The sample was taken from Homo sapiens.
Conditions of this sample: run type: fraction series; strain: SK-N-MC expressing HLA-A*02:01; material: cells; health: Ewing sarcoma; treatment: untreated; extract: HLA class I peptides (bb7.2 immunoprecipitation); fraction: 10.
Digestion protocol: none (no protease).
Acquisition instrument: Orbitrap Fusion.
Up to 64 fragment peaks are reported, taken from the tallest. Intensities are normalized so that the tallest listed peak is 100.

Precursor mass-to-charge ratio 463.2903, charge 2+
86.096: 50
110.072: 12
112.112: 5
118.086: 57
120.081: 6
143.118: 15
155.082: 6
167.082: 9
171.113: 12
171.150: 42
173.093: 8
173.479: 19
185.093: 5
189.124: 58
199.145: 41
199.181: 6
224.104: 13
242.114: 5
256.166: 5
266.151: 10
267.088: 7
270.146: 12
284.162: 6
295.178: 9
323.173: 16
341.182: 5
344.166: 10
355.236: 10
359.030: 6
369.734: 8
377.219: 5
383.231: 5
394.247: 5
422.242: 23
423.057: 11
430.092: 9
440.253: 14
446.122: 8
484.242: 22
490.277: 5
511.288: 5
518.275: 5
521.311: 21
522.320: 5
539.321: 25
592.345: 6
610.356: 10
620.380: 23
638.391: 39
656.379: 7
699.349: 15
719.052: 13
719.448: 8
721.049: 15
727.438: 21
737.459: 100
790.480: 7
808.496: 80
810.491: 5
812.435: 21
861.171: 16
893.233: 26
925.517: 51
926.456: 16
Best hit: VVVGPSVVAV
Reliability: near certain
Mods: none
Formula: C43H76N10O12
Precursor error: +1.8 ppm
Intensity explained: 55%
Backbone bonds with an ion: 6 of 9
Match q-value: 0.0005
Species: Bos taurus
Precursor neutral mass: 924.566 Da
Peak labels:
86.096: 50 [unassigned]
110.072: 12 [unassigned]
112.112: 5 [unassigned]
118.086: 57 [y1]
120.081: 6 [unassigned]
143.118: 15 [unassigned]
155.082: 6 [int GP]
167.082: 9 [int PS-H2O]
171.113: 12 [y2-H2O]
171.150: 42 [a2]
173.093: 8 [unassigned]
173.479: 19 [unassigned]
185.093: 5 [int PS]
189.124: 58 [y2]
199.145: 41 [b2]
199.181: 6 [unassigned]
224.104: 13 [int GPS-H2O]
242.114: 5 [int GPS]
256.166: 5 [int VVG]
266.151: 10 [int PSV-H2O]
267.088: 7 [unassigned]
270.146: 12 [unassigned]
284.162: 6 [int PSV]
295.178: 9 [unassigned]
323.173: 16 [unassigned]
341.182: 5 [int VGPS]
344.166: 10 [unassigned]
355.236: 10 [b4]
359.030: 6 [unassigned]
369.734: 8 [unassigned]
377.219: 5 [unassigned]
383.231: 5 [int PSVV]
394.247: 5 [unassigned]
422.242: 23 [unassigned]
423.057: 11 [unassigned]
430.092: 9 [unassigned]
440.253: 14 [unassigned]
446.122: 8 [unassigned]
484.242: 22 [unassigned]
490.277: 5 [unassigned]
511.288: 5 [unassigned]
518.275: 5 [unassigned]
521.311: 21 [b6-H2O]
522.320: 5 [unassigned]
539.321: 25 [b6]
592.345: 6 [unassigned]
610.356: 10 [y7-H2O]
620.380: 23 [b7-H2O]
638.391: 39 [b7]
656.379: 7 [unassigned]
699.349: 15 [unassigned]
719.052: 13 [unassigned]
719.448: 8 [b8-H2O]
721.049: 15 [unassigned]
727.438: 21 [y8]
737.459: 100 [b8]
790.480: 7 [b9-H2O]
808.496: 80 [b9]
810.491: 5 [unassigned]
812.435: 21 [unassigned]
861.171: 16 [unassigned]
893.233: 26 [unassigned]
925.517: 51 [unassigned]
926.456: 16 [unassigned]